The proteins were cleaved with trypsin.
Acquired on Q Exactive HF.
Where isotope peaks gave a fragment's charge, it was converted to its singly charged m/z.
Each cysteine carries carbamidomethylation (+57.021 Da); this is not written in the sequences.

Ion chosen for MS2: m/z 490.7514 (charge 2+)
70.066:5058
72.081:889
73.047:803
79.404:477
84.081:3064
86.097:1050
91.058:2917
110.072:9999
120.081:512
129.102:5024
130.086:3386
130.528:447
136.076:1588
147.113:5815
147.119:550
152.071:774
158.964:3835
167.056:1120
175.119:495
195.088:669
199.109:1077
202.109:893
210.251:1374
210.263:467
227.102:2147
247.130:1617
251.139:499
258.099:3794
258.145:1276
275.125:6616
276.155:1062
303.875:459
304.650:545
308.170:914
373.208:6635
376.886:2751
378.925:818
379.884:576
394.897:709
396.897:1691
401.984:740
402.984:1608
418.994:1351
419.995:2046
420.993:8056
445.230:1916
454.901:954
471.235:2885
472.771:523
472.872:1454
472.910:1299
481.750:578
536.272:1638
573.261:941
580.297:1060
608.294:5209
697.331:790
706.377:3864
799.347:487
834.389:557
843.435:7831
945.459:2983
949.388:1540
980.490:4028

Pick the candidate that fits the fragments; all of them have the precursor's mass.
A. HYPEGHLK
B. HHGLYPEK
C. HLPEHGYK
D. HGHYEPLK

B

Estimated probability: 99%
Peak assignments:
mz,ion
70.07,imm(P)
84.08,imm(K-17)
86.10,imm(L/I)
110.07,imm(H)
129.10,y1-18
130.09,y1-17
136.08,imm(Y)
147.11,y1
195.09,int HG
199.11,int PE-28
227.10,int PE
247.13,a2
258.15,y2-18
275.13,b2
276.16,y2
304.65,b5^2
308.17,int HGL
373.21,y3
445.23,b4
471.24,int HGLY
481.75,prec-18^2
536.27,y4
580.30,a5
608.29,b5
706.38,y6
834.39,b7
843.44,y7
980.49,prec